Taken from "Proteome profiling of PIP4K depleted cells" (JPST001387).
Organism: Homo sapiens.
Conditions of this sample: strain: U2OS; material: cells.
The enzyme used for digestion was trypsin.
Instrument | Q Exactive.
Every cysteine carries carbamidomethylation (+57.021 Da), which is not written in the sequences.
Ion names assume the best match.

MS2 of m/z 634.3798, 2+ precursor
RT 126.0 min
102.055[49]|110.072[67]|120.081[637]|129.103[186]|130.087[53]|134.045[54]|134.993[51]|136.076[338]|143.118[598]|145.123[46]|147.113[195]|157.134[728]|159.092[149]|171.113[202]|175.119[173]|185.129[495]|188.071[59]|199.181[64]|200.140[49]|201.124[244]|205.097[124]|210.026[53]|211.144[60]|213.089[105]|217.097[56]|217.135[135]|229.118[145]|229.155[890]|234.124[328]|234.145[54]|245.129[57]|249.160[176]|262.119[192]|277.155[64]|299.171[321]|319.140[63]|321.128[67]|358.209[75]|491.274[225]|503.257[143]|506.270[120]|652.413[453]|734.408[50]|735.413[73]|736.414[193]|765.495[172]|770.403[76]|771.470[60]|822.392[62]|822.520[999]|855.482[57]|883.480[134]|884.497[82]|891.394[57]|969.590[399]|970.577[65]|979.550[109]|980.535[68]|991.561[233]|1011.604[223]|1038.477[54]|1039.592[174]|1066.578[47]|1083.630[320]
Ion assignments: y(2) 229.155, y(6) 652.413, y(7) 765.495, y(8) 822.520, y(9) 969.590, y(10) 1083.630, b(2) 185.129, b(3) 299.171, b(5) 503.257, b(10) 1039.592, y(2)-H2O 211.144, a(2) 157.134, a(10) 1011.604, internal GL-CO 143.118, internal GL 171.113, internal FG 205.097, internal NF-CO 234.124, internal NF 262.119, internal NFG 319.140, imm(F) 120.081
Top hit: ALNFGLGRPLPL, 0.99
Modifications: none
Precursor mass error: +0.2 ppm
Cleavages seen: 6 of 11
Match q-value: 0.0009
Cleavage: one end was not made by the enzyme